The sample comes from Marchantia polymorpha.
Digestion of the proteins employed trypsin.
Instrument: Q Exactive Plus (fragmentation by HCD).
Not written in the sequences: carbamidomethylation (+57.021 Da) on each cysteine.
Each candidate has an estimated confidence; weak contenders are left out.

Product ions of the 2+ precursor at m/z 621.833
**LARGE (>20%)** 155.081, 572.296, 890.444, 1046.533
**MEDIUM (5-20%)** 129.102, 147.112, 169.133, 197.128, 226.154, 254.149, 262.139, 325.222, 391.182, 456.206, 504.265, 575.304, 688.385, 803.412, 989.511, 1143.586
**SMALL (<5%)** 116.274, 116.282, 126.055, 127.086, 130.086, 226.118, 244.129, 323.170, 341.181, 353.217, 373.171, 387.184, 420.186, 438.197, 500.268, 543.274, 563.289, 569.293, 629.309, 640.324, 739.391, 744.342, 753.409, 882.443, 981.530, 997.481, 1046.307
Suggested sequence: VPGVSDLALEDK - 0.99
Formula: C54H91N13O20; Calculated mass: 1241.6503 Da; Share of listed intensity explained: 92%; Backbone bonds with an ion: 11 of 11; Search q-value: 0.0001; Protein's organism: Marchantia polymorpha; Measured neutral mass: 1241.651 Da
Annotated peaks: y1 (147.11) | y2 (262.14) | y3 (391.18) | y4 (504.27) | y5 (575.30) | y6 (688.39) | y7 (803.41) | y8 (890.44) | y9 (989.51) | y10 (1046.53) | y11 (1143.59) | y11^2 (572.30) | b2 (197.13) | b3 (254.15) | b4 (353.22) | b8 (739.39) | b10 (981.53) | y1-H2O (129.10) | y1-NH3 (130.09) | y2-H2O (244.13) | y3-H2O (373.17) | y11-H2O^2 (563.29) | a2 (169.13) | a3 (226.15) | a4 (325.22) | int(PG-CO) (127.09) | int(PG) (155.08) | int(PGVS) (341.18) | int(SDLA) (387.18) | int(PGVSD) (456.21) | int(PGVSDL) (569.29)